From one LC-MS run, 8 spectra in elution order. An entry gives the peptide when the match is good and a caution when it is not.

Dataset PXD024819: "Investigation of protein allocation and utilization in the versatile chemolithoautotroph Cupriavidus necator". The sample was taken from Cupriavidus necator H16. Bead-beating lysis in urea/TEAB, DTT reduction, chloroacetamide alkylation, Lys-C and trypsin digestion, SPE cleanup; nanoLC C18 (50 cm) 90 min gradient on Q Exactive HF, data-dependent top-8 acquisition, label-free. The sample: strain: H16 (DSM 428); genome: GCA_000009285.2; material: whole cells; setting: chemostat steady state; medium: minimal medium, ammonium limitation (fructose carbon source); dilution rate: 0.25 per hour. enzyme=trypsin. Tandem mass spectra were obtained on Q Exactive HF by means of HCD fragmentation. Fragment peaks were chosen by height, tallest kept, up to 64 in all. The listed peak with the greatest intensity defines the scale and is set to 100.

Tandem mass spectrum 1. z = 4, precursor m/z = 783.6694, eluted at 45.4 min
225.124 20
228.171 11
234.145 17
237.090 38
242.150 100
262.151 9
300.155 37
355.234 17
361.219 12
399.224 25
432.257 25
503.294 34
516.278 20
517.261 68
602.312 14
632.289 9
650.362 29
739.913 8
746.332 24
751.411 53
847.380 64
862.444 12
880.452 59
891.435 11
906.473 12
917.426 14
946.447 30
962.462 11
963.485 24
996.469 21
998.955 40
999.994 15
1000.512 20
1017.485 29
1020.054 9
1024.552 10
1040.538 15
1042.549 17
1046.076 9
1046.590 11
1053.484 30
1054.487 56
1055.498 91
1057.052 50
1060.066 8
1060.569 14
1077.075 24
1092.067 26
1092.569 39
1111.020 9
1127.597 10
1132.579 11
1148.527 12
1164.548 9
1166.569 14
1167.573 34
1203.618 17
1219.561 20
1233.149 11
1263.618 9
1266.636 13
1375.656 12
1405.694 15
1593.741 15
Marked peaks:
228.171 → b2
262.151 → y2
361.219 → y3
432.257 → y4
503.294 → y5
650.362 → y6
751.411 → y7
862.444 → y8-H2O
880.452 → y8
1020.054 → b19(2+)
1077.075 → b20(2+)
1233.149 → b23-NH3(2+)
Plausible peptides:
* VKPPFPVQQGYLGKPTSVN[Deamidated]NVETFAAVSR: 0.50
* VKPPFPVQQ[Deamidated]GYLGKPTSVNNVETFAAVSR: 0.05
* VKPPFPVQ[Deamidated]QGYLGKPTSVNNVETFAAVSR: 0.05
* VKPPFPVQQGYLGKPTSVNN[Deamidated]VETFAAVSR: 0.05
Positional isomers that this scan does not fully resolve.

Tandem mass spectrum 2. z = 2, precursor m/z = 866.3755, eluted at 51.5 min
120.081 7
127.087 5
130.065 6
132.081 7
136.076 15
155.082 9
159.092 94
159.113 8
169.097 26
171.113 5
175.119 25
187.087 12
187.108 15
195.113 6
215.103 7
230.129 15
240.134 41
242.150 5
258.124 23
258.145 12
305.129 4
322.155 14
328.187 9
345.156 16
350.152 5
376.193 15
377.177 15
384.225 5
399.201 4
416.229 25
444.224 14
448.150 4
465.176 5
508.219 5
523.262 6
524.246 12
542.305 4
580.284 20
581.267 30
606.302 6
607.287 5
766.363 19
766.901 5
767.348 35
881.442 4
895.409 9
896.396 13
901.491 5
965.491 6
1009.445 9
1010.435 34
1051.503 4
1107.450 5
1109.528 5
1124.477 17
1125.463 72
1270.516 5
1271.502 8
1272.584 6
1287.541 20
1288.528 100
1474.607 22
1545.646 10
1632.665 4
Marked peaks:
120.081 → imm F
136.076 → imm Y
159.092 → imm W
159.113 → a2
169.097 → b2-H2O
175.119 → y1
187.108 → b2
230.129 → int AW-CO
240.134 → b3-H2O
258.124 → int AW
258.145 → b3
322.155 → int WY-CO
345.156 → int SAW
350.152 → int WY
376.193 → y3
416.229 → a4
444.224 → b4
465.176 → int WYD
508.219 → int SAWY
523.262 → y4
580.284 → y5
607.287 → b5
766.363 → y6
895.409 → y7
1010.435 → y8
1107.450 → y9-H2O
1125.463 → y9
1270.516 → y10-H2O
1271.502 → y10-NH3
1288.528 → y10
1474.607 → y11
1545.646 → y12
1632.665 → y13
Plausible peptides:
* VSAWYDN[Deamidated]EWGFSNR: 0.50
* VSAWYDNEWGFSN[Deamidated]R: 0.45
Positional isomers that this scan does not fully resolve.

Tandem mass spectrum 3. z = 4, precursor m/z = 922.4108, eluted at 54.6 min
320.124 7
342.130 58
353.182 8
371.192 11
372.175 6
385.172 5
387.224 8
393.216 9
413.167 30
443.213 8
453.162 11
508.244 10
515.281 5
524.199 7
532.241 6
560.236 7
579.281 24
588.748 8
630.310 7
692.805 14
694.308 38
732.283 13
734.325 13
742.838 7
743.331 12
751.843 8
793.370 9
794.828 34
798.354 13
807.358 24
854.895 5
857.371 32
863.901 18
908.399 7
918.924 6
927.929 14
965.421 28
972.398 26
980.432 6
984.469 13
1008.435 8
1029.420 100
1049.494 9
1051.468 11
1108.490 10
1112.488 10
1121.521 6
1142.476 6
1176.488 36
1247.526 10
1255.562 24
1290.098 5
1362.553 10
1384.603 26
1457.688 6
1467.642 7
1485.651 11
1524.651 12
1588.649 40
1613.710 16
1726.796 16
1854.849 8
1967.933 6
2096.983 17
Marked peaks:
320.124 → int FGD
342.130 → int PED
353.182 → int QLE-H2O
371.192 → int QLE
372.175 → b3
393.216 → y3
413.167 → int PEDA
443.213 → b4
508.244 → y4
515.281 → y5-CH4SO
560.236 → int PEDAF
579.281 → y5
588.748 → y10(2+)
630.310 → y6-CH4SO
692.805 → b13(2+)
694.308 → y6
734.325 → b14-H2O(2+)
743.331 → b14(2+)
793.370 → y7-CH4SO
794.828 → y14(2+)
798.354 → b15-H2O(2+)
807.358 → b15(2+)
854.895 → b16-H2O(2+)
857.371 → y7
863.901 → b16(2+)
908.399 → y8-CH4SO
918.924 → b17-H2O(2+)
927.929 → b17(2+)
965.421 → y9-CH4SO
972.398 → y8
980.432 → b9
984.469 → b18(2+)
1029.420 → y9
1051.468 → b10
1108.490 → b11
1112.488 → y10-CH4SO
1176.488 → y10
1247.526 → y11
1255.562 → b12
1362.553 → y12
1384.603 → b13
1467.642 → b14-H2O
1485.651 → b14
1524.651 → y14-CH4SO
1588.649 → y14
1613.710 → b15
1726.796 → b16
1854.849 → b17
1967.933 → b18
2096.983 → b19
Plausible peptides:
* IEEALDGHDAGFETQLQLEPEDAFGDYDADM[Oxidation]VK picked at isotope +2: 0.99

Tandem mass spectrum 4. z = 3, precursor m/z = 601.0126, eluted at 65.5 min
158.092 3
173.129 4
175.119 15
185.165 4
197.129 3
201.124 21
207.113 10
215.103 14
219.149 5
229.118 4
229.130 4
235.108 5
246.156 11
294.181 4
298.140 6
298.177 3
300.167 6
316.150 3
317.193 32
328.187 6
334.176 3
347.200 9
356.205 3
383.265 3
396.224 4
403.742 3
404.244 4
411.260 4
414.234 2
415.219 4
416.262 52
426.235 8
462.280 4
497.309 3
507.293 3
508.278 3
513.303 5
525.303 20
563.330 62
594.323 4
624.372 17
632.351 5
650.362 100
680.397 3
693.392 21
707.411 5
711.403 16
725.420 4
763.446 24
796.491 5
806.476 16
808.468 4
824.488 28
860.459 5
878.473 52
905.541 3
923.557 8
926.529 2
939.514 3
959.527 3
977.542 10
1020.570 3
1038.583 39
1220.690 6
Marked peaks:
158.092 → y1-NH3
173.129 → int SL-CO
175.119 → y1
197.129 → b2
201.124 → int SL
207.113 → int SF-CO
215.103 → int VD
229.118 → int DL
229.130 → y2-NH3
235.108 → int SF
246.156 → y2
298.140 → int DLS-H2O
298.177 → b3
300.167 → y3-NH3
316.150 → int DLS
317.193 → y3
328.187 → int LVD
334.176 → int SFV
383.265 → a4
411.260 → b4
414.234 → int INVS
415.219 → int SLVD
416.262 → y4
426.235 → int PTIN
497.309 → a5
507.293 → b5-H2O
508.278 → b5-NH3
525.303 → b5
563.330 → y5
624.372 → b6
632.351 → y6-H2O
650.362 → y6
693.392 → b7-H2O
711.403 → b7
763.446 → y7
796.491 → a8
806.476 → b8-H2O
824.488 → b8
860.459 → y8-H2O
878.473 → y8
905.541 → b9-H2O
923.557 → b9
959.527 → y9-H2O
977.542 → y9
1020.570 → b10-H2O
1038.583 → b10
1220.690 → b12-H2O
Plausible peptides:
* VPTINVSLVDLSFVAAR: 0.98

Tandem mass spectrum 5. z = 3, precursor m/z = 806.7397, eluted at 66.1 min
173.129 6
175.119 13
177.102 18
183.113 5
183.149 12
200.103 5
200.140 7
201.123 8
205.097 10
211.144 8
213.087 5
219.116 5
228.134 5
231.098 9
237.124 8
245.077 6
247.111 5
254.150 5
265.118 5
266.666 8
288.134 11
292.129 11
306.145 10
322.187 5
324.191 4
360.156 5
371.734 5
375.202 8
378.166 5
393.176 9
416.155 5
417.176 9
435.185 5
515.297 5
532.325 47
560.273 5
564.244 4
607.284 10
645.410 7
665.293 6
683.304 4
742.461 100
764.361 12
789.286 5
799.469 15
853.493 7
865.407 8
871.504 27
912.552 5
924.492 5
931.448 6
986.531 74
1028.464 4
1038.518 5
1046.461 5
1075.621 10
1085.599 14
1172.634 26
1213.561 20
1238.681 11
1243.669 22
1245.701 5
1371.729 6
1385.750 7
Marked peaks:
173.129 → int TV-CO
175.119 → y1
177.102 → a2
183.113 → int TV-H2O
183.149 → int PL-CO
200.103 → int QA
201.123 → int TV
205.097 → b2
211.144 → int PL
213.087 → int TE-H2O
231.098 → int TE
237.124 → int TY-CO
245.077 → int DE
265.118 → int TY
266.666 → y4(2+)
288.134 → b3-H2O
292.129 → int YQ
306.145 → b3
322.187 → y2
360.156 → int FTE-H2O
371.734 → y6(2+)
378.166 → int FTE
393.176 → int TYQ
417.176 → b4-H2O
435.185 → b4
515.297 → y4-NH3
532.325 → y4
564.244 → b5-H2O
645.410 → y5
665.293 → b6-H2O
683.304 → b6
742.461 → y6
764.361 → b7-H2O
853.493 → y7-H2O
865.407 → b8-H2O
871.504 → y7
986.531 → y8
1028.464 → b9-H2O
1085.599 → y9
1172.634 → y10
1243.669 → y11
1371.729 → y12
Plausible peptides:
* GFTEFTVTYQASVDEPLPLFR picked at isotope +1: 0.99

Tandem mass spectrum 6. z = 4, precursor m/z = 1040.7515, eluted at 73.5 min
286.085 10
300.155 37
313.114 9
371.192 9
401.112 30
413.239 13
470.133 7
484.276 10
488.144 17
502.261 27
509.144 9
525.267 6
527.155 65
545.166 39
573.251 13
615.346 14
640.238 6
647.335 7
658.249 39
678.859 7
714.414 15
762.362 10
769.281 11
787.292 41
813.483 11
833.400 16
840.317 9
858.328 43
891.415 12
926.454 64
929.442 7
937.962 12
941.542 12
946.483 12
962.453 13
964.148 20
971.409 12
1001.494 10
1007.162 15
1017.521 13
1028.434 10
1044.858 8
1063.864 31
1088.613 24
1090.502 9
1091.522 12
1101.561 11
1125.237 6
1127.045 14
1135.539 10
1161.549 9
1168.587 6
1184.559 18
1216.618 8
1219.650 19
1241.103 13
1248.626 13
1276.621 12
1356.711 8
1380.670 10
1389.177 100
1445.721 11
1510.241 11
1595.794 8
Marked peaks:
286.085 → b3
300.155 → int GLE
371.192 → int GLEA
401.112 → b4
413.239 → int LGIE
470.133 → b5-H2O
488.144 → b5
502.261 → y4
525.267 → int PQALD
527.155 → b6-H2O
545.166 → b6
615.346 → y5
640.238 → b7-H2O
658.249 → b7
678.859 → y11(2+)
714.414 → y6
769.281 → b8-H2O
787.292 → b8
813.483 → y7
840.317 → b9-H2O
858.328 → b9
926.454 → y24(3+)
941.542 → y8
964.148 → y25(3+)
971.409 → b10
1007.162 → y26(3+)
1028.434 → b11
1044.858 → y27(3+)
1063.864 → y28(3+)
1088.613 → y9
1091.522 → y18(2+)
1101.561 → y29(3+)
1125.237 → y30(3+)
1127.045 → y19(2+)
1184.559 → y20(2+)
1219.650 → y10
1241.103 → y21(2+)
1276.621 → y22(2+)
1356.711 → y11
1380.670 → y24-NH3(2+)
1389.177 → y24(2+)
1445.721 → y25(2+)
1510.241 → y26(2+)
Plausible peptides:
* C[Pyro-carbamidomethyl]AADSGLEALGIELPQALDAHDATTNWHMFQVVLPTER: 0.70

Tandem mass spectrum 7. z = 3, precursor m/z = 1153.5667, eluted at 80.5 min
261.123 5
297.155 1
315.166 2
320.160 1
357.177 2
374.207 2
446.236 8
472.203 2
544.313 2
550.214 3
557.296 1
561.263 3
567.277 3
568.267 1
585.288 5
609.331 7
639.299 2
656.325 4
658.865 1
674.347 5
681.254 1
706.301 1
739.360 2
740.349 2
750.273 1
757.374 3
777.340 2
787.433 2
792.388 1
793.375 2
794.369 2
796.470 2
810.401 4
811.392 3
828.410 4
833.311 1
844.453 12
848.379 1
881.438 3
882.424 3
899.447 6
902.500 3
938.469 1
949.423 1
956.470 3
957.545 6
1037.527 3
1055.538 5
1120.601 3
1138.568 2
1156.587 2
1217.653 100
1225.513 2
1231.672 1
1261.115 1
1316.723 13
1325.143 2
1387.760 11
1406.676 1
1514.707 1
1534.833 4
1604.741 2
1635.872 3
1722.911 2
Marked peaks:
261.123 → int PY
315.166 → int ATAA
320.160 → int TFA
357.177 → int ENL
374.207 → int PYL
446.236 → y4
472.203 → b4
544.313 → int PYLGI
557.296 → a5
561.263 → y5
567.277 → b5-H2O
568.267 → b5-NH3
585.288 → b5
609.331 → y11(2+)
639.299 → b6-NH3
656.325 → b6
658.865 → y12(2+)
674.347 → y6
739.360 → b7-H2O
740.349 → b7-NH3
757.374 → b7
787.433 → y7
810.401 → b8-H2O
811.392 → b8-NH3
828.410 → b8
844.453 → y8
881.438 → b9-H2O
882.424 → b9-NH3
899.447 → b9
956.470 → b10
957.545 → y9
1037.527 → b11-H2O
1055.538 → b11
1120.601 → y10
1138.568 → b12-H2O
1156.587 → b12
1217.653 → y11
1316.723 → y12
1387.760 → y13
1534.833 → y14
1604.741 → b16
1635.872 → y15
1722.911 → y16
Plausible peptides:
* EVENLATAAGVTFDADMSTFAVPYLGIIDAAER picked at isotope +1: 0.99

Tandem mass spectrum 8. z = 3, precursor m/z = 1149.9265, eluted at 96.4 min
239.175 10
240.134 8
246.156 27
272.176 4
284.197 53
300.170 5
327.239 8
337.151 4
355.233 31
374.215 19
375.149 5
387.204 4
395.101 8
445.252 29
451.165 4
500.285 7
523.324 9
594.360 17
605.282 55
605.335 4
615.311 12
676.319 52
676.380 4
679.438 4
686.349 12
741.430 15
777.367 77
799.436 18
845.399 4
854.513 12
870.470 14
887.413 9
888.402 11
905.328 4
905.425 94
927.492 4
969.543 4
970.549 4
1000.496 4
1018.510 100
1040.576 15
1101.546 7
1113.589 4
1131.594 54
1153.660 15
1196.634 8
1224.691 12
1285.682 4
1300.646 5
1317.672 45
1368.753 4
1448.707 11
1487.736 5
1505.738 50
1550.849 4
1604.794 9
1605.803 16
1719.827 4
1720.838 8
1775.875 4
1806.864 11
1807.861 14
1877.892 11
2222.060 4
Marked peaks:
240.134 → int APA
246.156 → y2
272.176 → int WL-CO
284.197 → b3
300.170 → int WL
327.239 → a4
355.233 → b4
374.215 → y3
375.149 → int GMW
387.204 → int PAAF
445.252 → y4
500.285 → int PAAFI
523.324 → b6
594.360 → b7
605.282 → y5
615.311 → int PAAFID
676.319 → y6
741.430 → b8
777.367 → y7
854.513 → b9
887.413 → y8-H2O
888.402 → y8-NH3
905.425 → y8
969.543 → b10
970.549 → b10 13C
1000.496 → y9-H2O
1018.510 → y9
1040.576 → b11
1113.589 → y10-H2O
1131.594 → y10
1153.660 → b12
1224.691 → b13
1300.646 → y11-NH3
1317.672 → y11
1368.753 → b15
1448.707 → y12
1487.736 → y13-H2O
1505.738 → y13
1550.849 → b17-H2O
1604.794 → y14
1605.803 → y14 13C
1719.827 → y15
1720.838 → y15 13C
1806.864 → y16
1807.861 → y16 13C
1877.892 → y17
2222.060 → y21
Plausible peptides:
* GLLAPAAFIDALAGSSIASDVGMWLLQTAC[Carbamidomethyl]AQAR picked at isotope +2: 0.99